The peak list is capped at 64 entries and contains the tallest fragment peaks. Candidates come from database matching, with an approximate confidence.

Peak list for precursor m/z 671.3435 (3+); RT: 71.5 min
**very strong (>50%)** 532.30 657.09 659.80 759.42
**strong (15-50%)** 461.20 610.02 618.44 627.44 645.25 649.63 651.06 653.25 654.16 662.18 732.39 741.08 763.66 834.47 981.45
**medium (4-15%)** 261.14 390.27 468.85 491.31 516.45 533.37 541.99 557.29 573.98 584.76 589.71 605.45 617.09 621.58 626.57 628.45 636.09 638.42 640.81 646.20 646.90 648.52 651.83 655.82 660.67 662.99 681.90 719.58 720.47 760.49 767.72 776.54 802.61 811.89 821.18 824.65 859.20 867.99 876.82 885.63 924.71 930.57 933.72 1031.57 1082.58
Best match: KVEEAYNFTK(+43.01)NLAAEGGK
Confidence: probable
Formula: C88H138N24O30
Mass error: +3.8 ppm
Bond coverage: 11 of 17
Measured neutral mass: 2011.009 Da
Peak labels:
* 261.14 = y3
* 390.27 = y4
* 461.20 = y5
* 491.31 = b8^2+
* 516.45 = y10^2+
* 532.30 = y6
* 533.37 = y6 iso1
* 541.99 = b9^2+ or b14^3+
* 557.29 = b5
* 584.76 = b15^3+
* 589.71 = y11^2+ or y16-H2O^3+
* 618.44 = b10-H2O^2+
* 627.44 = b10^2+ or y7-H2O
* 645.25 = y7
* 646.20 = y7 iso1
* 646.90 = y12^2+
* 719.58 = y13-H2O^2+
* 720.47 = b6
* 741.08 = b12^2+
* 759.42 = y8
* 760.49 = y8 iso1
* 776.54 = b13^2+
* 811.89 = b14^2+
* 834.47 = b7
* 876.82 = b15^2+
* 924.71 = b17-H2O^2+
* 930.57 = y9
* 933.72 = b17^2+ or y17-H2O^2+
* 981.45 = b8
* 1031.57 = y10
* 1082.58 = b9

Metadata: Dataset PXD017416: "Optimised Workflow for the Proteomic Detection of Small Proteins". The sample was taken from Bacillus subtilis subsp. subtilis str. 168. Experimental condition: strain: 168 trp+; material: cells; extract: Lys-C digest; method: LTQ Orbitrap Elite, CID. The fragmentation method was CID. MS2 resolution: low (0.5 m/z tolerance).